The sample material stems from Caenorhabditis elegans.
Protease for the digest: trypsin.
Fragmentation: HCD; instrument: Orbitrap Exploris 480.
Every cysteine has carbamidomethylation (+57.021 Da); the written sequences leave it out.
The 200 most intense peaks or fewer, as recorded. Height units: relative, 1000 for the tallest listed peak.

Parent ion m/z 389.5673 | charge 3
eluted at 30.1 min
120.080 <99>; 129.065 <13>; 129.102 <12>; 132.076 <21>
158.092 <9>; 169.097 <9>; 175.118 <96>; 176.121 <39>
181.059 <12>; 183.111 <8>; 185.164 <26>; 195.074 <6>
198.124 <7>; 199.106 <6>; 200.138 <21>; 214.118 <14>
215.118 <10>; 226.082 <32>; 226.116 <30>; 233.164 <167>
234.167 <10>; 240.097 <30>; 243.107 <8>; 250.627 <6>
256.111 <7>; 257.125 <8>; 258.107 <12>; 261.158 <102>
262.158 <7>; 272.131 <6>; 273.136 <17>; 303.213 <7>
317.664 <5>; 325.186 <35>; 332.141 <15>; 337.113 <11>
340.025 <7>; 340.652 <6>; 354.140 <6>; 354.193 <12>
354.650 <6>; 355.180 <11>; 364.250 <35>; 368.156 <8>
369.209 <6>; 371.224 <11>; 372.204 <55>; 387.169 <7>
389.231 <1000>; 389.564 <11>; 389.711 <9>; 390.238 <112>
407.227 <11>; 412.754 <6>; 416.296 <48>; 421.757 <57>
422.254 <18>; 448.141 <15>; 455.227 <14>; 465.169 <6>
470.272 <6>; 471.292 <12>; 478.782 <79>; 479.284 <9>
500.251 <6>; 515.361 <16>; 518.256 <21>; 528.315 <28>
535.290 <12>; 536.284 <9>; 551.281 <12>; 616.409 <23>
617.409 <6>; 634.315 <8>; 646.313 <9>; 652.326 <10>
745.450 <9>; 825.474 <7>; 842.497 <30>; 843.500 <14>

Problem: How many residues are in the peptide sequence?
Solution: 10 residues.

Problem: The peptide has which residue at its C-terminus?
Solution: R (arginine).

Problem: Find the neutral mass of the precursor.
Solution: Result 1165.680 Da; calc: (m/z − 1.00728) × 3.

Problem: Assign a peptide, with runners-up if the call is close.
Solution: PQVPETVLKR
P(correct): 0.99

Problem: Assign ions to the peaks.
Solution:
y1	175.118
y7++	421.757
y3	416.296
b3	325.186
y7	842.497
b2	226.116
y5	616.409
y3-NH3++	200.138
y4	515.361
y7 iso1	843.500
y8++	471.292
b5	551.281
precursor+++	389.564
b6	652.326
y6	745.450
y1-NH3	158.092
b6-H2O	634.315
a2	198.124
y7-NH3	825.474
y2	303.213
y7-H2O++	412.754
y5 iso1	617.409

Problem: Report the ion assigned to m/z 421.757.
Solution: At m/z 421.757: y7++, corresponding to the last 7 residues (PETVLKR), charge 2+.

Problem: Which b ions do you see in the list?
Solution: b2, b3, b5 and b6.